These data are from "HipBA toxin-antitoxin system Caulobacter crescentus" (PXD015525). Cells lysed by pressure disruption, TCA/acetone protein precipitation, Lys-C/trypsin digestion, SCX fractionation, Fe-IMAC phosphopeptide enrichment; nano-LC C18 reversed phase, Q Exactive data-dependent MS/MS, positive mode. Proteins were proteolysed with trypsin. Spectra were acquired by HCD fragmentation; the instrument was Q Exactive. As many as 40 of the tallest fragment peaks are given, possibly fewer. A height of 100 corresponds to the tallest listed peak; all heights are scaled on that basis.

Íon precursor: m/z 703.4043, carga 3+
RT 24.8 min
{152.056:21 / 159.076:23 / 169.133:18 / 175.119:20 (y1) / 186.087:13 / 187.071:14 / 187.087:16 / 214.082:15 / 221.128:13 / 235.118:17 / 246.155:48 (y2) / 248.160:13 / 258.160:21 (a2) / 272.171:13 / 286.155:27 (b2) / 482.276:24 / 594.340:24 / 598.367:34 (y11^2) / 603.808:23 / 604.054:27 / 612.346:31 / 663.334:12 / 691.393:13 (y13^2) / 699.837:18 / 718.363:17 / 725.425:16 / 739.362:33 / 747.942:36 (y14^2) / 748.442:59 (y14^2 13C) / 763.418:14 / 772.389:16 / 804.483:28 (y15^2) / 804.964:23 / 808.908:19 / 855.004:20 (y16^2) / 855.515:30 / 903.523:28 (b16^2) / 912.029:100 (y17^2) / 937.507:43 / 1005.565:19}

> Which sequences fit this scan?
1) VWNTLLADERVKPIGLGAR 99%

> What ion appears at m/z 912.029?
m/z 912.029 is identified as y17^2, representing the last 17 residues (NTLLADERVKPIGLGAR), charge 2+.

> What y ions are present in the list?
y1, y2, y11, y13, y14, y15, y16 and y17.

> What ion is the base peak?
mz=912.029; ion=y17^2; description=the last 17 residues (NTLLADERVKPIGLGAR), charge 2+